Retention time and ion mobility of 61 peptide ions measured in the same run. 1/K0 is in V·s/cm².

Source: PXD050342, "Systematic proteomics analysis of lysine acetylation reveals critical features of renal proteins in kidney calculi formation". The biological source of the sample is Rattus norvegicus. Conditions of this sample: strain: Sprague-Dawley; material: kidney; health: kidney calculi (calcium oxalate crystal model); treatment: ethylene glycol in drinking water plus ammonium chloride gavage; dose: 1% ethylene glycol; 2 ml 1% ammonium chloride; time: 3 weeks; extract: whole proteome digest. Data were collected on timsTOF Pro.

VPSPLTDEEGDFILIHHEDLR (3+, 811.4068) RT 65.3 min; 1/K0 = 1.084
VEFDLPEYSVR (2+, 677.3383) RT 61.3 min; 1/K0 = 1.008
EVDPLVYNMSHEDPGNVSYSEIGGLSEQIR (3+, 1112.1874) RT 74.5 min; 1/K0 = 1.095
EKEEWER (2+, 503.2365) RT 8.8 min; 1/K0 = 0.846
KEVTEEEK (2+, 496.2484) RT 5.5 min; 1/K0 = 0.851
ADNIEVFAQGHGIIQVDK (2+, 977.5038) RT 56.4 min; 1/K0 = 1.216
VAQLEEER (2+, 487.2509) RT 11.1 min; 1/K0 = 0.864
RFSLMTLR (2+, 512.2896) RT 44.0 min; 1/K0 = 0.906
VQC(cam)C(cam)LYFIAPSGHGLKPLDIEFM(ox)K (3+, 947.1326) RT 74.4 min; 1/K0 = 1.065
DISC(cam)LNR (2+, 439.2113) RT 15.9 min; 1/K0 = 0.797
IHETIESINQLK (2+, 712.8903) RT 32.3 min; 1/K0 = 1.034
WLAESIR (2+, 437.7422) RT 35.8 min; 1/K0 = 0.830
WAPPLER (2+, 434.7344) RT 35.7 min; 1/K0 = 0.809
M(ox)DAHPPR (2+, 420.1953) RT 6.3 min; 1/K0 = 0.789
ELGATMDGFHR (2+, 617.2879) RT 28.3 min; 1/K0 = 0.969
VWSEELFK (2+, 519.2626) RT 53.3 min; 1/K0 = 0.893
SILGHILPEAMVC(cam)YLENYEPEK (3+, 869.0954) RT 80.7 min; 1/K0 = 1.098
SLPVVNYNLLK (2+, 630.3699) RT 65.2 min; 1/K0 = 0.970
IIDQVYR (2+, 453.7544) RT 21.8 min; 1/K0 = 0.820
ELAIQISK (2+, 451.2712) RT 35.2 min; 1/K0 = 0.823
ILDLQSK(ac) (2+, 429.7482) RT 21.6 min; 1/K0 = 0.812
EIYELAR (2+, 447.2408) RT 28.6 min; 1/K0 = 0.851
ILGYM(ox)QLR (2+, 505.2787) RT 35.8 min; 1/K0 = 0.874
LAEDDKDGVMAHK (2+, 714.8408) RT 8.7 min; 1/K0 = 1.020
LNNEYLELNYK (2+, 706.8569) RT 47.3 min; 1/K0 = 1.017
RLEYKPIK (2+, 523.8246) RT 10.5 min; 1/K0 = 0.906
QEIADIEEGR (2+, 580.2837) RT 23.5 min; 1/K0 = 0.922
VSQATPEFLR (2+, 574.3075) RT 37.0 min; 1/K0 = 0.923
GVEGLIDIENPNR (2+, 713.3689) RT 54.5 min; 1/K0 = 0.999
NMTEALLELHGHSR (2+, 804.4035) RT 38.5 min; 1/K0 = 1.125
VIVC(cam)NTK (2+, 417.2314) RT 8.8 min; 1/K0 = 0.781
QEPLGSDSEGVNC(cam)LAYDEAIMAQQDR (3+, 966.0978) RT 66.8 min; 1/K0 = 1.136
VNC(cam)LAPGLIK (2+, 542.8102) RT 42.3 min; 1/K0 = 0.895
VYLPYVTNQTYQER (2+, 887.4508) RT 53.7 min; 1/K0 = 1.131
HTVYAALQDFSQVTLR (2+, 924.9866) RT 67.1 min; 1/K0 = 1.185
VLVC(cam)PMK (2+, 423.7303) RT 24.2 min; 1/K0 = 0.794
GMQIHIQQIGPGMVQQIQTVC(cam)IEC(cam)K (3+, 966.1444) RT 73.5 min; 1/K0 = 1.079
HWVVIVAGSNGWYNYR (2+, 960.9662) RT 68.2 min; 1/K0 = 1.188
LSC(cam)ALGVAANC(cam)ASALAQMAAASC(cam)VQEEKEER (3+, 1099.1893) RT 78.1 min; 1/K0 = 1.302
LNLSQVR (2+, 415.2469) RT 24.3 min; 1/K0 = 0.787
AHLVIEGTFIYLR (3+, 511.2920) RT 71.4 min; 1/K0 = 0.863
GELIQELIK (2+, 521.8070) RT 60.8 min; 1/K0 = 0.873
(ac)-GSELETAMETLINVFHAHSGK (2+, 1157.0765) RT 87.2 min; 1/K0 = 1.339
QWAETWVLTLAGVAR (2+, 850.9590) RT 82.0 min; 1/K0 = 1.116
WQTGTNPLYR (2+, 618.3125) RT 36.1 min; 1/K0 = 0.959
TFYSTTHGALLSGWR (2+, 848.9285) RT 53.5 min; 1/K0 = 1.138
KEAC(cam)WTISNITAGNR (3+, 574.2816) RT 40.8 min; 1/K0 = 0.820
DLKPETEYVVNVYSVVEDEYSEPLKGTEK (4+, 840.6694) RT 78.4 min; 1/K0 = 1.064
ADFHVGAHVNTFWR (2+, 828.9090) RT 45.7 min; 1/K0 = 1.124
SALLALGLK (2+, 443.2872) RT 58.9 min; 1/K0 = 0.823
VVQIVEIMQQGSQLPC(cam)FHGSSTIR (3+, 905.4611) RT 76.5 min; 1/K0 = 1.061
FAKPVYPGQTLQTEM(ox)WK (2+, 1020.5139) RT 45.6 min; 1/K0 = 1.232
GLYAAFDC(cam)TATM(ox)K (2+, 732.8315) RT 42.0 min; 1/K0 = 1.029
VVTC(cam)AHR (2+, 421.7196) RT 6.3 min; 1/K0 = 0.817
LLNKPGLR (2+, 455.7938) RT 13.7 min; 1/K0 = 0.843
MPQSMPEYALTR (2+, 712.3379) RT 44.2 min; 1/K0 = 1.021
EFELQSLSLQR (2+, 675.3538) RT 61.7 min; 1/K0 = 0.989
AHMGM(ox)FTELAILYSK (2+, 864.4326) RT 66.8 min; 1/K0 = 1.140
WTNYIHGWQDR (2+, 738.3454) RT 40.6 min; 1/K0 = 1.041
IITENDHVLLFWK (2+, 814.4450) RT 69.4 min; 1/K0 = 1.116
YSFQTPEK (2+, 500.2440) RT 22.2 min; 1/K0 = 0.863